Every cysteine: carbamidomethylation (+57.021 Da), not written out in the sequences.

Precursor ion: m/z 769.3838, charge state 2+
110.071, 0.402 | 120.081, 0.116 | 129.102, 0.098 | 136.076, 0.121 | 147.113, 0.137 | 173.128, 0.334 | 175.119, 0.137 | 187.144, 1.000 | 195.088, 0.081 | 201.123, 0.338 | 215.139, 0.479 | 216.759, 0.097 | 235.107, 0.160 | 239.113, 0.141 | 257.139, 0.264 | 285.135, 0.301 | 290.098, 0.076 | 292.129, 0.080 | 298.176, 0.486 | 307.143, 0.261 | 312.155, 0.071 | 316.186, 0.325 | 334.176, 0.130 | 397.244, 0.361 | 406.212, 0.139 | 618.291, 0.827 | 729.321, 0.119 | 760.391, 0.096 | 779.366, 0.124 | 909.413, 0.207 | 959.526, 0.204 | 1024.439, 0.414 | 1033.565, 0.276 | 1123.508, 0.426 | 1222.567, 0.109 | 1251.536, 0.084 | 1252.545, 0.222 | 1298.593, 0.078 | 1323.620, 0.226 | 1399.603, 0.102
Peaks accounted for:
y1-H2O 129.102
immonium Y 136.076
y1 147.113
TV-CO internal 173.128
a2 187.144
TV internal 201.123
b2 215.139
YQ internal 292.129
b3-H2O 298.176
y2 307.143
PDV internal 312.155
b3 316.186
b4-H2O 397.244
y3 406.212
y5 618.291
y6-NH3 729.321
y7 909.413
y8 1024.439
y9 1123.508
y10 1222.567
y11 1323.620
Rank 1: TITVVDYQPDVCK, 99%
Calculated mass: 1536.7494 Da | Mass error: +2.4 ppm | Share of listed intensity explained: 68% | Backbone bonds with an ion: 9 of 12 | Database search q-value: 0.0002 | Taxon: Phaffia rhodozyma | Observed mass: 1536.753 Da

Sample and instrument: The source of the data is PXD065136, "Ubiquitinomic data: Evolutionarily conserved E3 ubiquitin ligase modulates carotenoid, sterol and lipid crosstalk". Source species: Phaffia rhodozyma. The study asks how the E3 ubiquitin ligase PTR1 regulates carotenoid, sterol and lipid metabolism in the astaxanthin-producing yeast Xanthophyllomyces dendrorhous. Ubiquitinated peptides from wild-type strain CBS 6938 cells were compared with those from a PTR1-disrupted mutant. Experimental condition: strain: CBS 6938; genotype: wild type; material: cells; time: 12 h culture; extract: K-ε-GG ubiquitin remnant peptide enrichment. The digest was prepared with trypsin. Instrument and fragmentation method: Q Exactive HF-X, HCD.